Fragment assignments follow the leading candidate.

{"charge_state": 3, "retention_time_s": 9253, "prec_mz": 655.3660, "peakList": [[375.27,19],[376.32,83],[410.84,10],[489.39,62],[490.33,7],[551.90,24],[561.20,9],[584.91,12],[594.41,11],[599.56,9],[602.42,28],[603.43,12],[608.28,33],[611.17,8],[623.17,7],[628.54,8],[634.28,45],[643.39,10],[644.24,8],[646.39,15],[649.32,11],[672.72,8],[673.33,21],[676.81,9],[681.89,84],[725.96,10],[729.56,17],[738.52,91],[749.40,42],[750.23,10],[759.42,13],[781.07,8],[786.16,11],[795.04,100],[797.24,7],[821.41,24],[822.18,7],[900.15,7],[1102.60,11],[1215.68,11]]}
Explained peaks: 376.32 is y1 +K[TMT6plex], 489.39 is y2 +I, 602.42 is y3 +L, 749.40 is y4 +M[Oxidation], 375.27 is y4 2+, 646.39 is b4, 759.42 is b5 +L, 1102.60 is b8 +NND, 551.90 is b8 2+, 1215.68 is b9 +I, 608.28 is b9 2+, 681.89 is b10 2+ +M[Oxidation], 738.52 is b11 2+ +L, 795.04 is b12 2+ +I, 594.41 is y8-H2O 2+, 599.56 is b9-H2O 2+, 729.56 is b11-H2O 2+, 786.16 is b12-H2O 2+, 490.33 is y2 iso1, 750.23 is y4 iso1
Match: [TMT6plex]-NSNTLNNDIM[Oxidation]LIK[TMT6plex] [0.99]
Matched intensity: 74%
Protein: Serine protease 1 (PRSS1, P00760)
Residues: 100-112
Measured neutral mass: 1963.076 Da
Cleavage: one end was not made by the enzyme
Residues the ladder does not order: N1-T4, N6-D8

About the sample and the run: The sample is from Rattus norvegicus. The digest was prepared with trypsin. The instrument was Orbitrap Fusion Lumos, and the fragmentation method was CID. Fragment masses are of low resolution, good to about 0.5 m/z.